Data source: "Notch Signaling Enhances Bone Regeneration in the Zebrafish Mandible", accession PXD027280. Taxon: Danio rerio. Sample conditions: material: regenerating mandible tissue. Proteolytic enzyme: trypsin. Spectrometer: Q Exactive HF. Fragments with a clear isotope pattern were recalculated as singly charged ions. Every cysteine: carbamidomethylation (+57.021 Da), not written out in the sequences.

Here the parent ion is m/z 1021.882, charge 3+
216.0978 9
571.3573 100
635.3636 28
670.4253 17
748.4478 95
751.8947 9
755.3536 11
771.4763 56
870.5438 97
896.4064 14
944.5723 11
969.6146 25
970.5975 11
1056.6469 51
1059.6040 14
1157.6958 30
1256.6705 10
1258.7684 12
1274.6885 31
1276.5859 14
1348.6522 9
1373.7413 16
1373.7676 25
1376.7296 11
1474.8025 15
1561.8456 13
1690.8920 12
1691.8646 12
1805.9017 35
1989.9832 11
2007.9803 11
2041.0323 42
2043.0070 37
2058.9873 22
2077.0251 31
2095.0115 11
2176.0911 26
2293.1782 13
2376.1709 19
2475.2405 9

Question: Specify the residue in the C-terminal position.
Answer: R (arginine).

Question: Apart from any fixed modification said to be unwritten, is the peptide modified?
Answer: Modifications to report: none.

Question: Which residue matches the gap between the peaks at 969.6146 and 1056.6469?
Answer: The interval measures 87.0323 and matches serine (S), residue mass 87.0320.

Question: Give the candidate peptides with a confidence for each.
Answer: DRLHILPVDSQVESTDTTSVVTVPVSLR
Confidence in the match: secure, 99%

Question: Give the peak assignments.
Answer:
y5 571.36
y6 670.43
y7 771.48
y8 870.54
y9 969.61
y10 1056.65
y11 1157.70
y13 1373.77
y14 1474.80
y15 1561.85
b5 635.36
b6 748.45
b8 944.57
b9 1059.60
b11 1274.69
b12 1373.74
b13²⁺ 751.89
b15 1690.89
b16 1805.90
b18 2007.98
b19 2095.01
b21 2293.18
b11-H2O 1256.67
b18-H2O 1989.98
b19-H2O 2077.03
b20-H2O 2176.09
b22-H2O 2376.17
b23-H2O 2475.24
int(SQ) 216.10

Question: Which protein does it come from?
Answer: Titin isoform X1 (ttn.2, A0AC58GHF7), residues 14552 to 14579.

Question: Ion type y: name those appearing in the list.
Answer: y5, y6, y7, y8, y9, y10, y11, y13, y14 and y15.

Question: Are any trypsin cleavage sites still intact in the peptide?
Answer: Uncut after R2; total 1.

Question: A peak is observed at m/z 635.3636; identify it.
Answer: m/z 635.3636 = b5; the first 5 residues (DRLHI), charge 1+.